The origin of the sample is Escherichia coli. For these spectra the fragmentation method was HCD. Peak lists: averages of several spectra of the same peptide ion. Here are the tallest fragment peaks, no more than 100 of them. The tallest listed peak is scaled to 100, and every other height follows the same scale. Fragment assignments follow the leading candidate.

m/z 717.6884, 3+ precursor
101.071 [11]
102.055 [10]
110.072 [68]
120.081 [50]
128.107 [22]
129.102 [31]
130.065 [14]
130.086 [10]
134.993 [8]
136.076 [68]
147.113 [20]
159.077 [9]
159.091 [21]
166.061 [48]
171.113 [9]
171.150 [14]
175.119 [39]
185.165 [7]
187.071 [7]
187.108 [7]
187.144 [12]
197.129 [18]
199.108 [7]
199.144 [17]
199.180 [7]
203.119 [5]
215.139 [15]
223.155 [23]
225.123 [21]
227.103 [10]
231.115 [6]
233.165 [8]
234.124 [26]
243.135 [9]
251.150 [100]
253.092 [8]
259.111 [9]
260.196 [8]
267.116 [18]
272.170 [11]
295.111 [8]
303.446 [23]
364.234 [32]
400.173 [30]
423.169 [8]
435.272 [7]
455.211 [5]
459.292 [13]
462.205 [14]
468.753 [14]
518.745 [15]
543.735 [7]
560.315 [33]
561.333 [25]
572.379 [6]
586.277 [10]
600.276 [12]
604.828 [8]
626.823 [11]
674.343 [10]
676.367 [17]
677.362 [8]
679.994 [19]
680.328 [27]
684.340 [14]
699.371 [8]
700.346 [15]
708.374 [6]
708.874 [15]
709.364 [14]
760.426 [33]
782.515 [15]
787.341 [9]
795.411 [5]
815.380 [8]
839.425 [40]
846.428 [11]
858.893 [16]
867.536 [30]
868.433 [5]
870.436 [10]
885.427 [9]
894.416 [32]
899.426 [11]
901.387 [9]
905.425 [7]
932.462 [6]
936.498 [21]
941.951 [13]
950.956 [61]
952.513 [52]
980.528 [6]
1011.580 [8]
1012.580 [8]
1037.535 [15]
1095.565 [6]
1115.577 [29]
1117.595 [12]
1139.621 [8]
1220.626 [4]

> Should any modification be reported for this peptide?
No modification to report.

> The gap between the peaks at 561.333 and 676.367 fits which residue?
Subtraction gives 115.034, which matches the residue mass of aspartate (D) (115.027).

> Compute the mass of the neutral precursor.
Neutral mass: 2150.043 Da; formula: (m/z − 1.00728) × 3.

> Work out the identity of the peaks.
| m/z | ion |
|---|---|
| 175.119 | y1 |
| 561.333 | y5 |
| 676.367 | y6 |
| 839.425 | y7 |
| 952.513 | y8 |
| 1115.577 | y9 |
| 626.823 | y10(2+) |
| 684.340 | y11(2+) |
| 815.380 | y13(2+) |
| 858.893 | y14(2+) |
| 894.416 | y15(2+) |
| 950.956 | y16(2+) |
| 679.994 | y17(3+) |
| 251.150 | b2 |
| 364.234 | b3 |
| 435.272 | b4 |
| 899.426 | b8 |
| 518.745 | b9(2+) |
| 600.276 | b10(2+) |
| 272.170 | y5-H2O(2+) |
| 941.951 | y16-H2O(2+) |
| 223.155 | a2 |
| 159.077 | int. AS |
| 187.108 | int. SV |
| 253.092 | int. DH |
| 110.072 | imm. H |
| 120.081 | imm. F |
| 136.076 | imm. Y |
| 677.362 | y6+i |
| 680.328 | y17(3+)+i |

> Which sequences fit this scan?
IHLASFDDHYLYDSLSVR
ID confidence: 0.99